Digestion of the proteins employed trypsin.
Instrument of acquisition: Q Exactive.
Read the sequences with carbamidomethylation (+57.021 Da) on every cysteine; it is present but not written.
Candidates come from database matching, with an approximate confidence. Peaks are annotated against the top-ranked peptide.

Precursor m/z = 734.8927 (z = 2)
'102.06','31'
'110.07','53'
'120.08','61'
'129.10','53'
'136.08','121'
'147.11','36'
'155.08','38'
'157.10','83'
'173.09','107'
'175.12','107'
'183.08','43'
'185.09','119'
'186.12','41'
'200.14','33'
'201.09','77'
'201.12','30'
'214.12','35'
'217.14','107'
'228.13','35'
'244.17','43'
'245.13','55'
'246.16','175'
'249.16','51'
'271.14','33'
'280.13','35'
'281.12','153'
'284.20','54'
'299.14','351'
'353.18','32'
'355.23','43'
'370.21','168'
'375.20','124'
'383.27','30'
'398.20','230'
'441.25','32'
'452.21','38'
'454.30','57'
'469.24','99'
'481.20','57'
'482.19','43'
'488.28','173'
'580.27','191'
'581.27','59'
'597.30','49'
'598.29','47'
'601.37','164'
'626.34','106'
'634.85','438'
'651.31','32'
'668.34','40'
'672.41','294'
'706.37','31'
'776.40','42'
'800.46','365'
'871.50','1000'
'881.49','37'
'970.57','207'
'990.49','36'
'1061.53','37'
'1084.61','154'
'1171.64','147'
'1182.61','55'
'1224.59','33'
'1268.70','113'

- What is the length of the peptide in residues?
  Length: 14 residues.

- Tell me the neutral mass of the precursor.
  1467.771 Da, which is the difference m/z − 1.00728 multiplied by 2.

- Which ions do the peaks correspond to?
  {"175.12": "y1 +R", "246.16": "y2 +A", "375.20": "y3 +E", "488.28": "y4 +I", "601.37": "y5 +I", "672.41": "y6 +A", "800.46": "y7 +Q", "871.50": "y8 +A", "970.57": "y9 +V", "1084.61": "y10 +N", "1171.64": "y11 +S", "1268.70": "y12 +P", "634.85": "y12²⁺", "201.09": "b2 +EA", "598.29": "b6", "626.34": "y12-NH3²⁺", "183.08": "b2-H2O", "280.13": "b3-H2O", "481.20": "b5-H2O", "482.19": "b5-NH3", "580.27": "b6-H2O", "651.31": "b7-H2O", "102.06": "a1", "173.09": "a2", "157.10": "internal PS-CO", "185.09": "internal PS", "186.12": "internal NV-CO", "214.12": "internal NV", "271.14": "internal AQA", "281.12": "internal PSN-H2O", "299.14": "internal PSN", "370.21": "internal VAQA", "398.20": "internal PSNV", "469.24": "internal PSNVA", "597.30": "internal PSNVAQ", "581.27": "b6-H2O iso1"}

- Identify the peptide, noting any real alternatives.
  EAPSNVAQAIIEAR
Confidence: 0.99

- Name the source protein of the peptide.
  Elongation factor G (fusA, Q7N9B2), residues 686 to 699.

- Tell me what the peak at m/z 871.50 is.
  Peak m/z 871.50 -> y8: the last 8 residues (AQAIIEAR), charge 1+.

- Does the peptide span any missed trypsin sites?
  Missed sites: 0.